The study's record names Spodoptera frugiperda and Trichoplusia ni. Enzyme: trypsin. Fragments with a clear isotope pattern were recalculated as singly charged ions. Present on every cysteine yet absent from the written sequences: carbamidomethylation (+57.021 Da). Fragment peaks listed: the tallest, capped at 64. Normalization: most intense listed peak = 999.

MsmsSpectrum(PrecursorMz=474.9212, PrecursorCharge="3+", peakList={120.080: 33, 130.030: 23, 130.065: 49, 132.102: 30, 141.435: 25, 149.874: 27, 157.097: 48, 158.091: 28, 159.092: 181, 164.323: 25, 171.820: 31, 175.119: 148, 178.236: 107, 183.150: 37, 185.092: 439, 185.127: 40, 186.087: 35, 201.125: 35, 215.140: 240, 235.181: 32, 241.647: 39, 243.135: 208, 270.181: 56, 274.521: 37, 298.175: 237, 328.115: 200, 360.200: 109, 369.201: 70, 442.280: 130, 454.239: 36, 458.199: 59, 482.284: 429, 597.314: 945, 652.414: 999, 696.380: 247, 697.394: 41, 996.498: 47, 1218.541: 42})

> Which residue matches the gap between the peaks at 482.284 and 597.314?
Observed 115.030, residue mass 115.027, matched to asparagine (N) with deamidation.

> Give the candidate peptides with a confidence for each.
LEIANWVN[Deamidated]LGHR, firm

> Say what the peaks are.
175.12 y1, 369.20 y3, 482.28 y4, 241.65 y4++, 597.31 y5, 696.38 y6, 996.50 y8, 243.14 b2, 158.09 y1-NH3, 215.14 a2, 185.13 internal IA, 186.09 internal AN, 159.09 imm. W

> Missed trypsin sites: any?
No, none.

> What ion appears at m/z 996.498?
Peak at m/z 996.498, assigned y8: the last 8 residues (NWVNLGHR), charge 1+.

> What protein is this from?
methenyltetrahydrofolate cyclohydrolase (LOC113503426, A0A7E5WKH7, Trichoplusia ni), residues 53 to 64.